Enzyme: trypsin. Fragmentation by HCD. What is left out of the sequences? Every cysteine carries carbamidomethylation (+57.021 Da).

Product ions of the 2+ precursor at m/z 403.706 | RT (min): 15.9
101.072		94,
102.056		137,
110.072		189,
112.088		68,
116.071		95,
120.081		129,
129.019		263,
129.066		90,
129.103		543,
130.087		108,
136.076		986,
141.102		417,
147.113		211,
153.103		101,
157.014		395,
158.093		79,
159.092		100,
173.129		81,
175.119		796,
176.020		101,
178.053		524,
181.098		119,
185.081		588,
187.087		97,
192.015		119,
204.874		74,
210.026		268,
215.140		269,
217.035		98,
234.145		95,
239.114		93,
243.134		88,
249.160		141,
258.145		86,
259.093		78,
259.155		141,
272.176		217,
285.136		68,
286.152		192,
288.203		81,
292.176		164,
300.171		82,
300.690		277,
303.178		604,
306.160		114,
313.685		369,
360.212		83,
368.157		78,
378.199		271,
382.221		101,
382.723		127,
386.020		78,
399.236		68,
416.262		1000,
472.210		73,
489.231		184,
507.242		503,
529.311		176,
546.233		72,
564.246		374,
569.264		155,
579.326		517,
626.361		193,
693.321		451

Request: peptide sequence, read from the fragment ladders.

With a charge of 2+, the precursor at m/z 403.706 amounts to 805.397 Da as a neutral molecule.

From a start of water plus a proton (19.018), the y ions read from the C-terminal end:
y1 147.113: +128.095 = K
y2 234.145: +87.032 = S
y4 378.199: +144.054 = maybe G + S; order not shown
y5 507.242: +129.043 = E
y6 693.321: +186.079 = W
What remains between the final y ion and the whole peptide (MH+)? 113.08 = L/I

From these steps alone: LWE(144.054 Da)SK. L is written for L/I.

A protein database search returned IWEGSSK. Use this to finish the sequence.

Gap 144.054 -> GS (144.053)
Its calculated mass is 805.397 Da, and the precursor gives 805.397.

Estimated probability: 98%
Fragment matches:
| m/z | ion |
|---|---|
| 102.056 | E immonium |
| 129.103 | y1-H2O |
| 130.087 | y1-NH3 |
| 147.113 | y1 |
| 159.092 | W immonium |
| 234.145 | y2 |
| 272.176 | a2 |
| 300.171 | b2 |
| 378.199 | y4 |
| 489.231 | y5-H2O |
| 507.242 | y5 |
| 693.321 | y6 |